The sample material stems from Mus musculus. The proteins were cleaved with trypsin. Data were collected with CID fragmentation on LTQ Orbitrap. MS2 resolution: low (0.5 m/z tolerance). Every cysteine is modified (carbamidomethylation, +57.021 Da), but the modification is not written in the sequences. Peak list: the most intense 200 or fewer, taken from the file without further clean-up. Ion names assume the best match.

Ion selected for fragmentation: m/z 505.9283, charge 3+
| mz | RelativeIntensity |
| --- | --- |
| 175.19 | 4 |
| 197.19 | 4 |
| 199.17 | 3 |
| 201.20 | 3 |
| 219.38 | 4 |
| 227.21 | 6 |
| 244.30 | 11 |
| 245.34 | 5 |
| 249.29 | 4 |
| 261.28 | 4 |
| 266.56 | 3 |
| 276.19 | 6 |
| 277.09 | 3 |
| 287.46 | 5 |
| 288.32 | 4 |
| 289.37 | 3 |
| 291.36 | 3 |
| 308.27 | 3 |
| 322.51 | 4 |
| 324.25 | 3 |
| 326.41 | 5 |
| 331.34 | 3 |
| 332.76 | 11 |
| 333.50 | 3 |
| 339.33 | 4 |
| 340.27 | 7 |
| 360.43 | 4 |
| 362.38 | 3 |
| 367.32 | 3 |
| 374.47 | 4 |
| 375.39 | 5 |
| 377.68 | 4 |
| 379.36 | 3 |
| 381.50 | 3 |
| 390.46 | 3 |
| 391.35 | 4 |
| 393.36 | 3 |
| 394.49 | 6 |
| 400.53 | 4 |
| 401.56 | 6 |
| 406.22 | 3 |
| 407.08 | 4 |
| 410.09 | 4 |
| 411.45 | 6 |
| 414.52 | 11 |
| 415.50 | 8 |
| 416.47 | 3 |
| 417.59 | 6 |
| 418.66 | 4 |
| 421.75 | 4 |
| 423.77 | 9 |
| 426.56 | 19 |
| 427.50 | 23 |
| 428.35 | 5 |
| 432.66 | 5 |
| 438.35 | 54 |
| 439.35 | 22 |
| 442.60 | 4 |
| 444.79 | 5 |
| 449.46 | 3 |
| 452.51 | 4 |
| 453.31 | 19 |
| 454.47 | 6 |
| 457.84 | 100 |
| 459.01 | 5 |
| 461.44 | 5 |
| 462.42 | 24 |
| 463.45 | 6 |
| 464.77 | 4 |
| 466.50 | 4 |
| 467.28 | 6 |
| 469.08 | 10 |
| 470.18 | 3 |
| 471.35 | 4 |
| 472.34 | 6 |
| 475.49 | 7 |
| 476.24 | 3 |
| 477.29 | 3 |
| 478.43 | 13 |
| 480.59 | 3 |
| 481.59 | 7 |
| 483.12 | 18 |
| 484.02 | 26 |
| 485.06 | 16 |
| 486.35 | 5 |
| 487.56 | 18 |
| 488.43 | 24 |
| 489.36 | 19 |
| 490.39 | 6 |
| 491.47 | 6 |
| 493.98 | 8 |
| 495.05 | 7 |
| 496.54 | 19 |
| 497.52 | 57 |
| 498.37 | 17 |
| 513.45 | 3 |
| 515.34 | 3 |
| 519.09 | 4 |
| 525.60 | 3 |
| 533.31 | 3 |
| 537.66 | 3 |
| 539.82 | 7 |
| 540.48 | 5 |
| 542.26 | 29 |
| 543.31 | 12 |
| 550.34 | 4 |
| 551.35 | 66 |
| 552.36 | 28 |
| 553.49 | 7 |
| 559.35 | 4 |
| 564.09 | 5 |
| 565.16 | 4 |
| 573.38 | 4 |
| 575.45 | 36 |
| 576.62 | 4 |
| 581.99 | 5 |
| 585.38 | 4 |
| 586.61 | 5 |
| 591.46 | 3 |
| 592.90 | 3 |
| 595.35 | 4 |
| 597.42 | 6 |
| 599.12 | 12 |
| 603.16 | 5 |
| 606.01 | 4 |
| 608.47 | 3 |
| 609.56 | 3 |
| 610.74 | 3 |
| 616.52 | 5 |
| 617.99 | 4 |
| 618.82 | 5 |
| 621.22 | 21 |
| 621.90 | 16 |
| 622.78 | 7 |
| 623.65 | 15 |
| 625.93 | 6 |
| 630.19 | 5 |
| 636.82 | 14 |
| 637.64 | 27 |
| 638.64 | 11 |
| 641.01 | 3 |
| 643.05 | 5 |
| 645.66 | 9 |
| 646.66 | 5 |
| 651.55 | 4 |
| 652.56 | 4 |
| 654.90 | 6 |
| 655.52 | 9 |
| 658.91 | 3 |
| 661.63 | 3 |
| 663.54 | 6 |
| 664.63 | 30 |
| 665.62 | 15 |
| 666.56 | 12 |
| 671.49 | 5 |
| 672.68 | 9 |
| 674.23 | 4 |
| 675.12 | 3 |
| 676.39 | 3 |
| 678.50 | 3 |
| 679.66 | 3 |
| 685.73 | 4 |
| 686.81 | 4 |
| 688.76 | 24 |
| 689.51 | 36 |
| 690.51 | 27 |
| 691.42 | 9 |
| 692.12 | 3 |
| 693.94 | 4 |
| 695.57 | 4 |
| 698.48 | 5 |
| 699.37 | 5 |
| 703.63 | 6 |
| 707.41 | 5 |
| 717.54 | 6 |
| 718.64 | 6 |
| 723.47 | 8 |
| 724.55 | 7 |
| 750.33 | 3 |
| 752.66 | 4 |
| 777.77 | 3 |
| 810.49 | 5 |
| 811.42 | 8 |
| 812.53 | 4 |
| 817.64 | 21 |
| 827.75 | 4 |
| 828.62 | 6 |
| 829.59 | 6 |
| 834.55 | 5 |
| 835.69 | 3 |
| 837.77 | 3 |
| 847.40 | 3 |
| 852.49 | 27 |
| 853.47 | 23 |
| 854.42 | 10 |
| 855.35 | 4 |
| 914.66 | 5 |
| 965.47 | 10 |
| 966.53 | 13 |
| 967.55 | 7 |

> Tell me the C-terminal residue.
Lysine (K)

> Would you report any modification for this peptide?
None to report.

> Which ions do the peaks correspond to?
244.30: y2; 438.35: y4; 551.35: y5; 664.63: y6; 332.76: y6^2+; 414.52: y7^2+; 542.26: b5; 689.51: b6; 852.49: b7; 965.47: b8; 636.82: b11^2+; 439.35: y4 isotope; 543.31: b5 isotope; 552.36: y5 isotope; 665.62: y6 isotope

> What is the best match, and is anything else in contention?
* HGSPYFYLLGHPK [secure, 99%]

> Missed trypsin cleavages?
Missed cleavages: none.